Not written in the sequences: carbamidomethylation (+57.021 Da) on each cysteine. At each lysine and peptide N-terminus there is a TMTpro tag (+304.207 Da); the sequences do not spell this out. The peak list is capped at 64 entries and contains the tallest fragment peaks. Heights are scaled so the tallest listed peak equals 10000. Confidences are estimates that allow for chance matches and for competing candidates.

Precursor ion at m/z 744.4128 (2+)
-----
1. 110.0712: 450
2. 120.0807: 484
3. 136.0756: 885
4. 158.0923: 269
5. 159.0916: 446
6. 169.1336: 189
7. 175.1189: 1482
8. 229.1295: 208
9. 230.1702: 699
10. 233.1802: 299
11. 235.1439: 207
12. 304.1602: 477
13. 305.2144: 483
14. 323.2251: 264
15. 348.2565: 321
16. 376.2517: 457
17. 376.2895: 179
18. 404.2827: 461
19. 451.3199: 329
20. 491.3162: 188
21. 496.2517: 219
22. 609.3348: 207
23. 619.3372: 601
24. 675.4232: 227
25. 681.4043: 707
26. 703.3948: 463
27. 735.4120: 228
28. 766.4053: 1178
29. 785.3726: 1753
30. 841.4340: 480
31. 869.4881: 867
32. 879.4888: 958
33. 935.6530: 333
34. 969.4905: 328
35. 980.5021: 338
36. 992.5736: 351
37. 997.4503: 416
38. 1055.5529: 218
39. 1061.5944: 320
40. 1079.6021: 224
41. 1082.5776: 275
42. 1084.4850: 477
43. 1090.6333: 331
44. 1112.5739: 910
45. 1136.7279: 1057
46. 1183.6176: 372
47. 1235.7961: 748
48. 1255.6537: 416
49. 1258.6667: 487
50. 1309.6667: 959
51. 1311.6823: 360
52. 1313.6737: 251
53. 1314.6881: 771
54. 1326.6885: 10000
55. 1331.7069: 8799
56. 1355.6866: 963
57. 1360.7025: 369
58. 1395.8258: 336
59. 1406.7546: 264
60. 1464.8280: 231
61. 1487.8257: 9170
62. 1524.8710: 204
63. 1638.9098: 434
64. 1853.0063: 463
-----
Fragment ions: 175.1189 [y1] | 496.2517 [y4] | 609.3348 [y5] | 869.4881 [y7] | 1055.5529 [y9] | 1112.5739 [y10] | 376.2517 [b1] | 619.3372 [b4] | 766.4053 [b5] | 879.4888 [b6] | 992.5736 [b7] | 1079.6021 [b8] | 158.0923 [y1-NH3] | 229.1295 [y2-NH3] | 1061.5944 [b8-H2O] | 348.2565 [a1] | 735.4120 [p-H2O(2+)] | 1487.8257 [p] | 120.0807 [imm(F)] | 136.0756 [imm(Y)] | 305.2144 [tag ion]
Candidate: AGGEFLLSYAR, probability 99%
Modified residues: only the fixed ones
Elemental formula: C62[13C]7H107N15[15N]2O19
Precursor error: +0.4 ppm
Explained intensity: 35%
Backbone bonds with an ion: 8 of 10
Source protein: N-acylglucosamine 2-epimerase (Renbp, P51607)
Protein positions: 86-96
Organism: Rattus norvegicus
Precursor neutral mass: 1486.811 Da
Residues the ladder does not order: G3-E4, Y9-A10

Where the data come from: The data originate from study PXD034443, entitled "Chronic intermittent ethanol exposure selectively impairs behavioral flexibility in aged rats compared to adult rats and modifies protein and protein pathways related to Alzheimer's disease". The sample originates from Rattus norvegicus. Experimental condition: material: hippocampus; time: young adult (8 weeks old at start); tmt mix: ethanol gavage and water gavage rats; fraction: 8. Proteins were digested with trypsin. The instrument in this experiment was Q Exactive HF.